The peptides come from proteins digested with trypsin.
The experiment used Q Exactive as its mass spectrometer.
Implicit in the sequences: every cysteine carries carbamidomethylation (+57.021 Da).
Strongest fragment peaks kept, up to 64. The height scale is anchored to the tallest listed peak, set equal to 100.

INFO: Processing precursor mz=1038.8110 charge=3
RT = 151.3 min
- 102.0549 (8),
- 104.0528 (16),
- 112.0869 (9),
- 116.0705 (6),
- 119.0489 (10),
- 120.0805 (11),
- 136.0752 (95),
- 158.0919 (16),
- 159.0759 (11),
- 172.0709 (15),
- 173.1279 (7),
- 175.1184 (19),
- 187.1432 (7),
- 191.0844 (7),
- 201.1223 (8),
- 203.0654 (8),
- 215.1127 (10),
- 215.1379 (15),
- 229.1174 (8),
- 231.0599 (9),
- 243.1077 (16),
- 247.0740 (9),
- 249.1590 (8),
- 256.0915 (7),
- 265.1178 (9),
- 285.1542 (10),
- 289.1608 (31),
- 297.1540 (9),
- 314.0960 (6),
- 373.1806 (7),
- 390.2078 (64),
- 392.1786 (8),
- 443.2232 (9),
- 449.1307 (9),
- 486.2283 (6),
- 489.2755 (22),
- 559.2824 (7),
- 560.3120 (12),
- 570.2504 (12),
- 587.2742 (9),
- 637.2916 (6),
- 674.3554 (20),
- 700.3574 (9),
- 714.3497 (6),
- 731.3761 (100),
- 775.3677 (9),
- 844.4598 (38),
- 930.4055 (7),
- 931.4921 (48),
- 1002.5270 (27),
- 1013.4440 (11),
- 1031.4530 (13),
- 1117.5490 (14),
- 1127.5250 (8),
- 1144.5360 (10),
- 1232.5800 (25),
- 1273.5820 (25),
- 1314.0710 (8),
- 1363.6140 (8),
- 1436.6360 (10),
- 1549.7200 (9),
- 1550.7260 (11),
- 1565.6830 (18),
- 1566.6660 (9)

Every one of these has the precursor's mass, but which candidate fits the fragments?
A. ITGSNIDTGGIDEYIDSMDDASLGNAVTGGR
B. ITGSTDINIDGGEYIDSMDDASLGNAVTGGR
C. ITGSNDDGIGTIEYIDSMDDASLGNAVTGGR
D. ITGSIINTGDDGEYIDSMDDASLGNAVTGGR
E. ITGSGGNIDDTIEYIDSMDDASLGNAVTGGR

Option: E; peptide: ITGSGGNIDDTIEYIDSMDDASLGNAVTGGR. Matches among the b and y ions: 20 for A, 20 for B, 22 for C, 20 for D and 24 for E.

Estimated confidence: 99%
Ions assigned:
  102.0549 Imm-E
  104.0528 Imm-M
  112.0869 Imm-R-NH3
  136.0752 Imm-Y
  158.0919 y1-NH3
  159.0759 internal TG
  172.0709 internal GN
  173.1279 internal SL-CO
  175.1184 y1
  187.1432 a2
  201.1223 internal SL
  203.0654 internal DS
  215.1127 y2-NH3
  215.1379 b2
  229.1174 internal ID
  231.0599 internal DD
  243.1077 internal GNA
  247.0740 internal MD
  285.1542 internal GNI
  289.1608 y3
  373.1806 y4-NH3
  390.2078 y4
  392.1786 internal YID
  449.1307 internal DSMD
  489.2755 y5
  559.2824 y12(2+)
  560.3120 y6
  570.2504 b7-NH3
  587.2742 b7
  674.3554 y7
  700.3574 b8
  714.3497 y8-NH3
  731.3761 y8
  844.4598 y9
  930.4055 b10
  931.4921 y10
  1002.5270 y11
  1013.4440 b11-H2O
  1031.4530 b11
  1117.5490 y12
  1127.5250 b12-NH3
  1144.5360 b12
  1232.5800 y13
  1273.5820 b13
  1363.6140 y14
  1436.6360 b14
  1549.7200 b15
  1550.7260 b15 iso1
  1565.6830 y16